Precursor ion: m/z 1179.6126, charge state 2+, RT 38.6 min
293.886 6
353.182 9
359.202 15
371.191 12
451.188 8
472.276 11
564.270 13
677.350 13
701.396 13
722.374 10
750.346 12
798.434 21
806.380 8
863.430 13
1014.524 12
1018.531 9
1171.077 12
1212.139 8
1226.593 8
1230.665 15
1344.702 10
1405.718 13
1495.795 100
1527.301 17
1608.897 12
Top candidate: LWSDTFIPASLLTDPTQPDLK (confidence 0.90)
Backbone bonds with an ion: 6 of 20 | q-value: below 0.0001 | Neutral mass: 2357.211 Da
What each peak is:
359.202  a3
472.276  y4
701.396  y6
750.346  b6
798.434  y7
863.430  b7
1014.524  y9
1344.702  b12
1495.795  y14
1608.897  y15

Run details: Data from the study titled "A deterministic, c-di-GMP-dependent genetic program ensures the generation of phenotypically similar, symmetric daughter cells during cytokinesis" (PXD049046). In terms of species, the sample is from Myxococcus xanthus. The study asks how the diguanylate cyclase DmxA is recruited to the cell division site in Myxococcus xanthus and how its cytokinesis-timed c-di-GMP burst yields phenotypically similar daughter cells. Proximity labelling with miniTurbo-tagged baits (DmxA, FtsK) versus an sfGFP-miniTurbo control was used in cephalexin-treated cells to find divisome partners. Digestion was done with trypsin. Instrument used: Orbitrap Exploris 480. Fragmentation used: HCD.